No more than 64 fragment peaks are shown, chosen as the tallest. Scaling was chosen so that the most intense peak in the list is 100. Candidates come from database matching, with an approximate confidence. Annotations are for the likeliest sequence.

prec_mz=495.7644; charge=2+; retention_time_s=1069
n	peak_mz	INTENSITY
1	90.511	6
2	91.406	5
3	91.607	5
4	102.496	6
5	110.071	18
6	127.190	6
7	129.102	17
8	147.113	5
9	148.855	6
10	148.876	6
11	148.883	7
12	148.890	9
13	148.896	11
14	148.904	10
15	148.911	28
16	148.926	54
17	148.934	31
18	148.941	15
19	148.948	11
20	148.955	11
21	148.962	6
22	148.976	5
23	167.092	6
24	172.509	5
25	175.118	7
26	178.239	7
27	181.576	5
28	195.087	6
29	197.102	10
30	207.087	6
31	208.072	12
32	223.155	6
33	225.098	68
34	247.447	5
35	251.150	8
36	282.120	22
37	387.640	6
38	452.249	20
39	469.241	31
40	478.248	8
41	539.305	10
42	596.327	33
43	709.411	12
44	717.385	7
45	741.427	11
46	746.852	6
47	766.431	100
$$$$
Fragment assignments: 175.118 = y1, 539.305 = y4, 596.327 = y5, 709.411 = y6, 766.431 = y7, 452.249 = y8++, 225.098 = b2, 282.120 = b3, 207.087 = b2-H2O, 197.102 = a2, 167.092 = HG-CO internal, 195.087 = HG internal, 110.071 = imm. H
Putative peptide: SHGIGHVQR
Reliability: high
Not ruled out: none
Mods: none; Elemental formula: C41H67N17O12; Precursor error: -1.3 ppm; Cleavages seen: 6 of 8; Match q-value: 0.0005; Precursor neutral mass: 989.514 Da; Stretches of unproven order: H6-Q8

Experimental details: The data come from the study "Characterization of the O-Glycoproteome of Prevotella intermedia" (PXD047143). The analysed material came from Prevotella intermedia ATCC 25611 = DSM 20706. Experimental condition: strain: ATCC 25611. The protease used was trypsin. What were the spectra measured on? Orbitrap Fusion Lumos.